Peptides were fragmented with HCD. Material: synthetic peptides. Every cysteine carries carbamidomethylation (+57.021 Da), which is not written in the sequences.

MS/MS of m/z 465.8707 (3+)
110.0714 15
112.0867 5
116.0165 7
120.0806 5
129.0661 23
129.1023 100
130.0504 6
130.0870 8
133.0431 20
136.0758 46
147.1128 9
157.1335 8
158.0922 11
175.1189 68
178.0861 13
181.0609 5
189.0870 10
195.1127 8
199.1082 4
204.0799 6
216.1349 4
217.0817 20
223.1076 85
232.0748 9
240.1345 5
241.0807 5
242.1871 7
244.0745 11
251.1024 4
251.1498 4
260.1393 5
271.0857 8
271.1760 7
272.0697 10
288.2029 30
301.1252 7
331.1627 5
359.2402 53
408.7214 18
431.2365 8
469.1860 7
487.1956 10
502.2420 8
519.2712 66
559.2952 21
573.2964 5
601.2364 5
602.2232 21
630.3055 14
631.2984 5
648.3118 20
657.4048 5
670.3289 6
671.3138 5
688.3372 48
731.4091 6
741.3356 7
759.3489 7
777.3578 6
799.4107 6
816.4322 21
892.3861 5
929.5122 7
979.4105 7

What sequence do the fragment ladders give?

At charge 3+, a precursor m/z of 465.8707 gives a neutral mass of 1394.590 Da.

y ions, from the C-terminus, starting at water plus a proton (19.018):
y1 175.1189: +156.1011 = R
y2 288.2029: +113.0840 = L/I
y3 359.2402: +71.0373 = A
y4 519.2712: +160.0310 = C(+57.02)
y5 648.3118: +129.0406 = E
y6 777.3578: +129.0460 = E
y7 892.3861: +115.0283 = D
y8 979.4105: +87.0244 = S
What remains between the final y ion and the whole peptide (MH+)? 416.19 = residues left unassigned

These steps get as far as [416.19 Da]SDEECALR, leaving the gaps open. Mass does not tell L from I, so L stands for either.

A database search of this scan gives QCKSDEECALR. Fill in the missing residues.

The gap of 416.19 is QC(cam)K, calculated 416.184.
Total: 1394.592 Da calculated, 1394.590 Da from the precursor.

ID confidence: near certain, 99%
Fragment assignments:
* 112.09 = imm. R-17
* 133.04 = imm. C(cam)
* 158.09 = y1-17
* 175.12 = y1
* 260.14 = y4(2+)
* 271.09 = b2-18
* 271.18 = y2-17
* 272.07 = b2-17
* 288.20 = y2
* 301.13 = b5-18(2+)
* 331.16 = int(KSD)
* 359.24 = y3
* 487.20 = b4-17
* 502.24 = y4-17
* 519.27 = y4
* 601.24 = b5-18
* 602.22 = b5-17
* 630.31 = y5-18
* 648.31 = y5
* 759.35 = y6-18
* 777.36 = y6
* 892.39 = y7
* 979.41 = y8
Apparently also in the isolation window: SYSELKEQQQR, charge 3, m/z 465.90; its peaks: b2 251.10, y3 431.24, y4 559.30, y5 688.34, y6 816.43, y7 929.51